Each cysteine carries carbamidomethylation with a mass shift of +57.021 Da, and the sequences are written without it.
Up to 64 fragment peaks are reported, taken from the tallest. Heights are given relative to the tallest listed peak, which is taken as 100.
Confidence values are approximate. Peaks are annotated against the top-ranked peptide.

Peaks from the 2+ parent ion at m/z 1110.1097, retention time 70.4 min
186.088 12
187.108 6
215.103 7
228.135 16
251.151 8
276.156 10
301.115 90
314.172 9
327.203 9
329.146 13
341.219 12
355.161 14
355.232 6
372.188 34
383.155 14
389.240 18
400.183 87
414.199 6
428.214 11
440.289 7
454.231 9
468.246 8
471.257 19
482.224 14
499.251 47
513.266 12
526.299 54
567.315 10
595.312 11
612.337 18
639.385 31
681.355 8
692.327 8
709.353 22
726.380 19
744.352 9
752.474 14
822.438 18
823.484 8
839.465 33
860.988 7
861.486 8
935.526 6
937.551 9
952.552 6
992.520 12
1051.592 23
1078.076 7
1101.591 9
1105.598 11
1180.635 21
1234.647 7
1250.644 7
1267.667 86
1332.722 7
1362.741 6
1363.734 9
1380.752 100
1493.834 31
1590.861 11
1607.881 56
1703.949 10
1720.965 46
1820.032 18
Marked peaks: 186.088 b(2), 187.108 int. DV-CO, 215.103 int. DV, 228.135 int. LN, 251.151 int. LH, 276.156 y(2), 301.115 b(3), 314.172 int. DVV, 327.203 int. VLN, 329.146 int. NDV, 341.219 int. LNI, 372.188 a(4), 383.155 b(4)-NH3, 389.240 y(3), 400.183 b(4), 428.214 int. NDVV, 440.289 int. VLNI, 471.257 a(5), 482.224 b(5)-NH3, 499.251 b(5), 526.299 y(4), 595.312 b(6)-NH3, 612.337 b(6), 639.385 y(5), 709.353 b(7)-NH3, 726.380 b(7), 752.474 y(6), 822.438 b(8)-NH3, 839.465 b(8), 860.988 y(15)²⁺, 861.486 y(15)²⁺ M+1, 935.526 b(9)-NH3, 937.551 y(8), 952.552 b(9), 1051.592 y(9), 1101.591 parent-NH3²⁺, 1180.635 y(10), 1250.644 y(11)-NH3, 1267.667 y(11), 1362.741 y(12)-H2O, 1363.734 y(12)-NH3, 1380.752 y(12), 1493.834 y(13), 1590.861 y(14)-NH3, 1607.881 y(14), 1703.949 y(15)-NH3, 1720.965 y(15), 1820.032 y(16)
ID: ANDVVLNILSENNALLHLEK 99%
PTMs: none
Formula: C97H163N27O32
Monoisotopic mass: 2218.1957 Da
Precursor mass error: +4.1 ppm
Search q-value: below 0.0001
From protein: Isoleucine--tRNA ligase (ileS, Q7N8X2)

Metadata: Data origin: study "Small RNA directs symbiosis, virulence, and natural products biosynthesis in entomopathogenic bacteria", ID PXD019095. Organism(s): Photorhabdus laumondii. Proteolysis: trypsin. MS/MS acquired on Q Exactive.